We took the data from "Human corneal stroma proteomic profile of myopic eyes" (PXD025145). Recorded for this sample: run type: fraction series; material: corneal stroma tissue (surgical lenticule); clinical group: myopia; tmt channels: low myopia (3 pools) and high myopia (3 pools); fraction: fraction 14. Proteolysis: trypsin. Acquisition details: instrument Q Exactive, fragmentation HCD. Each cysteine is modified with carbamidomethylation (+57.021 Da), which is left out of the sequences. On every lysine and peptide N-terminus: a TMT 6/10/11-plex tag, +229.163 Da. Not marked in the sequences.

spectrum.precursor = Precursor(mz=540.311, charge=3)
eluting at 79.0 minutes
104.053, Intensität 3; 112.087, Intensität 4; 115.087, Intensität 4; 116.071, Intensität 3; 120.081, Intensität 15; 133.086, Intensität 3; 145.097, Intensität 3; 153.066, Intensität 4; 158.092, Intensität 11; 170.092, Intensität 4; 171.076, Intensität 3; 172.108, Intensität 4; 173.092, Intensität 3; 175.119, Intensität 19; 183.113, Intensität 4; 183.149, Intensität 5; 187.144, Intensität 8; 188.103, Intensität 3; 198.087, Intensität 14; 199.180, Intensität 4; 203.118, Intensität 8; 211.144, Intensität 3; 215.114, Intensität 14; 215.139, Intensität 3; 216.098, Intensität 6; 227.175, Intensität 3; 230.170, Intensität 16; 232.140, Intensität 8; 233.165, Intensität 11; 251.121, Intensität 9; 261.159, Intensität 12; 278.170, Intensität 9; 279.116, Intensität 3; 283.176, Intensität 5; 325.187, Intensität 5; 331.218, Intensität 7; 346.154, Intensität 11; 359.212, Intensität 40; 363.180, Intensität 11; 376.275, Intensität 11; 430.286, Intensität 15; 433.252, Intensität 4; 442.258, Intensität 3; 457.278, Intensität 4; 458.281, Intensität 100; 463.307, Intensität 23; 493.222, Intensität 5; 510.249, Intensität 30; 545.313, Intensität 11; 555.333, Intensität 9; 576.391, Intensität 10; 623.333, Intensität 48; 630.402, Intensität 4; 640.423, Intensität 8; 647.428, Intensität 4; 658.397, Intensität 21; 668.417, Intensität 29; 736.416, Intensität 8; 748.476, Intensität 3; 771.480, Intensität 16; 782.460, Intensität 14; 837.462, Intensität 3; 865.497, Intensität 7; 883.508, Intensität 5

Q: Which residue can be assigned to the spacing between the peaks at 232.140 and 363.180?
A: The peaks are 131.040 apart, matching methionine (M) with residue mass 131.040.

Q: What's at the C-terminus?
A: Arginine, symbol R.

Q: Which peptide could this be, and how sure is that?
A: EVPLNTIIFMGR [0.99]

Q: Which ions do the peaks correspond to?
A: 175.119 [y1]; 232.140 [y2]; 363.180 [y3]; 510.249 [y4]; 623.333 [y5]; 736.416 [y6]; 837.462 [y7]; 359.212 [b1]; 458.281 [b2]; 555.333 [b3]; 668.417 [b4]; 782.460 [b5]; 883.508 [b6]; 158.092 [y1-17]; 215.114 [y2-17]; 346.154 [y3-17]; 493.222 [y4-17]; 865.497 [b6-18]; 331.218 [a1]; 430.286 [a2]; 640.423 [a4]; 183.149 [PL-28 internal]; 187.144 [TI-28 internal]; 188.103 [NT-28 internal]; 198.087 [NT-18 internal]; 199.180 [II-28 internal]; 211.144 [PL internal]; 215.139 [TI internal]; 216.098 [NT internal]; 227.175 [II internal]; 233.165 [IF-28 internal]; 251.121 [FM-28 internal]; 261.159 [IF internal]; 279.116 [FM internal]; 325.187 [PLN internal]; 104.053 [M immonium]; 112.087 [R-17 immonium]; 120.081 [F immonium]; 230.170 [tag ion]